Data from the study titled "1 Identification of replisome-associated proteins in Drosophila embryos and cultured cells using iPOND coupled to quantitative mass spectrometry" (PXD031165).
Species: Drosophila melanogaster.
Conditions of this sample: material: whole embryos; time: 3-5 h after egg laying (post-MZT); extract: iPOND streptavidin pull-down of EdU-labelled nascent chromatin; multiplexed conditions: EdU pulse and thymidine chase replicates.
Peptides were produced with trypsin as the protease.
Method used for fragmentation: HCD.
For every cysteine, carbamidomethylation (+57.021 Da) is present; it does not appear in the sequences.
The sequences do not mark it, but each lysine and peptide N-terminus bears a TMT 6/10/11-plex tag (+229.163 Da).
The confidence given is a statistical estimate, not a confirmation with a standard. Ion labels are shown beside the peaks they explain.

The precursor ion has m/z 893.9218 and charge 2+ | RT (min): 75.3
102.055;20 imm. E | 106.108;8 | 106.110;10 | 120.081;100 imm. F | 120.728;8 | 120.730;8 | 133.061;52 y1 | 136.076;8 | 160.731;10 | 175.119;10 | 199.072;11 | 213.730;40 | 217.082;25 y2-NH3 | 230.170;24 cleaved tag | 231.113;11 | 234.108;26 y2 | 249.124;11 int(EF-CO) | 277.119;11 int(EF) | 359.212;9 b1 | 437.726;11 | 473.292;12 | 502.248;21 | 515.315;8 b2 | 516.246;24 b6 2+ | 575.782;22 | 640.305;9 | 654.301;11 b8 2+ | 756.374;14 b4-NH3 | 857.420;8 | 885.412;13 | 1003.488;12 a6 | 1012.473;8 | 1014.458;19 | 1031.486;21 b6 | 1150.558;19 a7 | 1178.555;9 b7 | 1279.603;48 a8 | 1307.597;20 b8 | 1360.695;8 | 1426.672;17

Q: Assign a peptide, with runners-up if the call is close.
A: EREEEEFEFVTN - 0.99